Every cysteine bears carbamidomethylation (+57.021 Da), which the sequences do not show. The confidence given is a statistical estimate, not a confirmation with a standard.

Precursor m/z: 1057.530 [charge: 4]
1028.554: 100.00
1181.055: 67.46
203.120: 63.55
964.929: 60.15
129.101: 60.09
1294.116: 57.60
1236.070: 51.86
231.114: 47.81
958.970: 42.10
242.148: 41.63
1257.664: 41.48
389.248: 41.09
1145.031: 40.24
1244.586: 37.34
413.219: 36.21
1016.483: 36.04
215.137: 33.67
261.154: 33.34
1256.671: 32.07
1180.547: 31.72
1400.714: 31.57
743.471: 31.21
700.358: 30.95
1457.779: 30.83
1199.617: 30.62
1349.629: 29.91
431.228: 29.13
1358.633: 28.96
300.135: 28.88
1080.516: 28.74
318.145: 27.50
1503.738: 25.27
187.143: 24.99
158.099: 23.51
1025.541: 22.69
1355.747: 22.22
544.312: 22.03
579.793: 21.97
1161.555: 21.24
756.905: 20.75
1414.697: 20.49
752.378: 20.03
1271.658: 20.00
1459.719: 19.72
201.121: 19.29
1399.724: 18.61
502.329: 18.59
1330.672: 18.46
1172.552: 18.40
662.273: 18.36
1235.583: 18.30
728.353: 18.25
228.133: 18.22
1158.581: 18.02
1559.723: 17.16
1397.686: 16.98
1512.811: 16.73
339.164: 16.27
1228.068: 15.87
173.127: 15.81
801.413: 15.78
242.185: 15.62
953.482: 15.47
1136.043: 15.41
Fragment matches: 261.154 = y2; 389.248 = y3; 502.329 = y4; 743.471 = y6; 1503.738 = y12; 752.378 = y12^2+; 958.970 = y16^2+; 1016.483 = y17^2+; 1080.516 = y18^2+; 1145.031 = y19^2+; 1180.547 = y20^2+; 1244.586 = y21^2+; 1294.116 = y22^2+; 1414.697 = y24^2+; 231.114 = b2; 318.145 = b3; 431.228 = b4; 544.312 = b5; 801.413 = b7; 1158.581 = b10; 579.793 = b10^2+; 1271.658 = b11; 1399.724 = b12; 700.358 = b12^2+; 1512.811 = b13; 756.905 = b13^2+; 129.101 = y1-H2O; 1136.043 = y19-H2O^2+; 1235.583 = y21-H2O^2+; 1236.070 = y21-NH3^2+; 1349.629 = y23-NH3^2+; 300.135 = b3-H2O; 413.219 = b4-H2O; 1025.541 = b9-H2O; 203.120 = a2; 173.127 = int SL-CO; 201.121 = int SL; 228.133 = int QV; 242.148 = int LQ; 242.185 = int IK; 1181.055 = y20^2+ iso1
Candidates:
1. MVSLLQEKNDLQLQVQAEQDNLADAEERCDQLIKNK, 99%
PTMs: only the fixed ones
Chemical formula: C176H296N52O64S2
Monoisotopic mass: 4226.0947 Da
Cleavages seen: 21 of 35
Source protein: Myosin-7 (MYH7, P12883)
Residues: 877-912
Measured neutral mass: 4226.091 Da
Residues whose order the peaks leave open: M1-V2, Q6-E7, K8-D10, N21-D24, A25-D30, Q31-L32, N35-K36

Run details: This one is from Homo sapiens. Conditions of this sample: clinical group: histologically normal; time: fetal; material: heart; extract: basic reversed-phase peptide fractionation; method: basic reversed-phase fractionation, LTQ Orbitrap Elite; fraction: 05. Protein cleavage by trypsin. Peptides were fragmented with HCD.